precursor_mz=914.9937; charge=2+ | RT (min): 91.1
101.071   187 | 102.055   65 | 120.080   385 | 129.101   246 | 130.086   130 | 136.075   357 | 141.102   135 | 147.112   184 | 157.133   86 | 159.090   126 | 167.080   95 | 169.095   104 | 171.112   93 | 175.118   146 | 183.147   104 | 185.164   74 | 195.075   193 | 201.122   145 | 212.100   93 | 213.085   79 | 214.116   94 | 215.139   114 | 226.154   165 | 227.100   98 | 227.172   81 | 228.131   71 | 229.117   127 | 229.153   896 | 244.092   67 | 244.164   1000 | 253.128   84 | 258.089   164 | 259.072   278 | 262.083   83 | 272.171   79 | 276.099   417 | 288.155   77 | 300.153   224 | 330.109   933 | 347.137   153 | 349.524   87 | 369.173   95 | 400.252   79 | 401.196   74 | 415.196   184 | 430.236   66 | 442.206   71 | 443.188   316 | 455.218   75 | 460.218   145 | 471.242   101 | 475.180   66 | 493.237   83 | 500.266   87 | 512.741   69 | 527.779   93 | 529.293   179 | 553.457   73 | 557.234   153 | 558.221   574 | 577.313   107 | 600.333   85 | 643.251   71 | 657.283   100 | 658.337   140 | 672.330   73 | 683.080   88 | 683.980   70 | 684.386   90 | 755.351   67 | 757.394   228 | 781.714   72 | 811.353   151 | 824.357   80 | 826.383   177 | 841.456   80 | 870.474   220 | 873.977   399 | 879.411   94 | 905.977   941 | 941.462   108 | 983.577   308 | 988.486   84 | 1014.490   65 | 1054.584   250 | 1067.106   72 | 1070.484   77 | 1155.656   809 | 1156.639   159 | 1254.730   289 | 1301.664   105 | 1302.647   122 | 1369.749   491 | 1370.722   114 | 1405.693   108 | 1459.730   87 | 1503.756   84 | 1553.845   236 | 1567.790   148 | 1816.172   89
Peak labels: y1 (147.112) | y2 (244.164) | y4 (400.252) | y5 (529.293) | y6 (658.337) | y9 (983.577) | y11 (1155.656) | y12 (1254.730) | y13 (1369.749) | b2 (276.099) | b3 (347.137) | b4 (460.218) | y1-H2O (129.101) | y1-NH3 (130.086) | y2-H2O (226.154) | b2-CH4SO (212.100) | b2-H2O (258.089) | b2-NH3 (259.072) | b3-NH3 (330.109) | b4-H2O (442.206) | b5-H2O (557.234) | b5-NH3 (558.221) | b6-NH3 (657.283) | b9-H2O (941.462) | b15-H2O (1567.790) | a1 (101.071) | precursor-H2O^2+ (905.977) | int(VT) (201.122) | int(LL) (227.172) | int(LD) (229.117) | int(ALD) (300.153) | int(LVEE) (471.242) | immonium E (102.055)
Plausible peptides:
* QM(ox)ALDVTALLVEEGVPK, 99%
PTMs: oxidation on M2; Elemental formula: C80H137N19O27S; Monoisotopic mass: 1827.9652 Da; Mass error: +4.2 ppm; Explained intensity: 51%; Cleavages seen: 11 of 16; From protein: FAD-binding FR-type domain-containing protein (AXG93_3271s1280, A0A176VQE3); Measured neutral mass: 1827.973 Da

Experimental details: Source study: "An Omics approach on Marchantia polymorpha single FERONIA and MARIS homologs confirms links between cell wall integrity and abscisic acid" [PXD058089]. The sample is from Marchantia polymorpha. Conditions of this sample: run type: fraction series; material: thallus with rhizoids; pooled conditions: Tak-1, Tak-2, Mpfer-1, Mpmri-1; extract: strong cation exchange fractionation; fraction: SCX fraction 6. Cleaved with trypsin. The measurements used Q Exactive Plus as the mass spectrometer and HCD for fragmentation.